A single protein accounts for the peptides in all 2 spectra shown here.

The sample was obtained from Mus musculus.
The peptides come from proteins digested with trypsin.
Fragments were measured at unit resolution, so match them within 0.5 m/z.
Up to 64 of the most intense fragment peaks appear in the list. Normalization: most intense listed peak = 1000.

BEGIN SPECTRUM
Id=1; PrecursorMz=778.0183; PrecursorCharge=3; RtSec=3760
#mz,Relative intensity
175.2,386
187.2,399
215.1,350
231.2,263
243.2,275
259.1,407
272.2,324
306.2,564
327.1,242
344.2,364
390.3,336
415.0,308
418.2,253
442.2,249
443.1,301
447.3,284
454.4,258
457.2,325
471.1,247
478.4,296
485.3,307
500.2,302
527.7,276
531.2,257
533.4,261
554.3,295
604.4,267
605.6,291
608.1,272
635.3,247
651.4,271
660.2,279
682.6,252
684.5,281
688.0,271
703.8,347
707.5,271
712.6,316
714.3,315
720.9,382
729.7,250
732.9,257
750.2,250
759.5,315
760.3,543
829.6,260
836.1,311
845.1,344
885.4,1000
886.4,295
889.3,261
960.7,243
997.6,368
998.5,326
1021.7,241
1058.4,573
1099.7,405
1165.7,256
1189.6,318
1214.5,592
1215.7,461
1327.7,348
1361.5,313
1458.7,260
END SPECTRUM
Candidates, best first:
1) SGM(+15.99)DAALDDLIDTLGGHEDTNR (confidence 99%)
Annotated peaks: 175.2 y1+ | 272.2 y2-NH3+ | 390.3 y3+ | 531.2 b6-H2O+ | 720.9 y13++ | 836.1 y15++ | 885.4 y8+ | 886.4 y8+ iso1 | 998.5 y9+ | 1099.7 y10+ | 1214.5 y11+ | 1215.7 y11+ iso1 | 1327.7 y12+

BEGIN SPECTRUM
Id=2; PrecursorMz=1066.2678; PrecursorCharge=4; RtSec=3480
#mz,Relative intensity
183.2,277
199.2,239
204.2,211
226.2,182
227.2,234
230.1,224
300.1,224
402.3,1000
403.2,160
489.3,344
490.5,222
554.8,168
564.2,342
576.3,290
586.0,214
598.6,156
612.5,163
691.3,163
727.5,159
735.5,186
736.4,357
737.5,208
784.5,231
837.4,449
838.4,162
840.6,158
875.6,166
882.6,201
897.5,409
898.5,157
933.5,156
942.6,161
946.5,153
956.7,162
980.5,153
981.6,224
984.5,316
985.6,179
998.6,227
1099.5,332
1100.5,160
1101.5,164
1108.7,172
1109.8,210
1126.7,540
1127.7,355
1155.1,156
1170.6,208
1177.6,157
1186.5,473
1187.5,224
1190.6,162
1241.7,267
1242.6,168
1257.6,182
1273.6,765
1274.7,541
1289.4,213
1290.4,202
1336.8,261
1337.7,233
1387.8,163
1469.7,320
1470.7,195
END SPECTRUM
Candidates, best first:
1) LLEKNEGITQPLPDSPKPM(+15.99)GTDQAIDALSSDFTC(+57.02)SSPTGK (confidence 99%)
Annotated peaks: 199.2 a2+ | 204.2 y2+ | 227.2 b2+ | 402.3 y4+ | 403.2 y4+ iso1 | 489.3 y5+ | 564.2 b10++ | 576.3 y6+ | 612.5 b11++ | 727.5 b6+ | 736.4 y7+ | 737.5 y7+ iso1 | 784.5 b7+ | 837.4 y8+ | 838.4 y8+ iso1 | 897.5 b8+ | 898.5 b8+ iso1 | 981.6 b9-NH3+ | 984.5 y9+ | 985.6 y9+ iso1 | 998.6 b9+ | 1099.5 y10+ | 1100.5 y10+ iso1 | 1108.7 b10-H2O+ | 1126.7 b10+ | 1127.7 b10+ iso1 | 1186.5 y11+ | 1187.5 y11+ iso1 | 1273.6 y12+ | 1274.7 y12+ iso1 | 1289.4 b24++ | 1336.8 b12+ | 1337.7 b12+ iso1

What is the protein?
Calpastatin (Cast, P51125).

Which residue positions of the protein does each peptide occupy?
SGMDAALDDLIDTLGGHEDTNR (232-253), LLEKNEGITQPLPDSPKPMGTDQAIDALSSDFTCSSPTGK (289-328).

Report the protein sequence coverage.
62 of 788 residues (8%).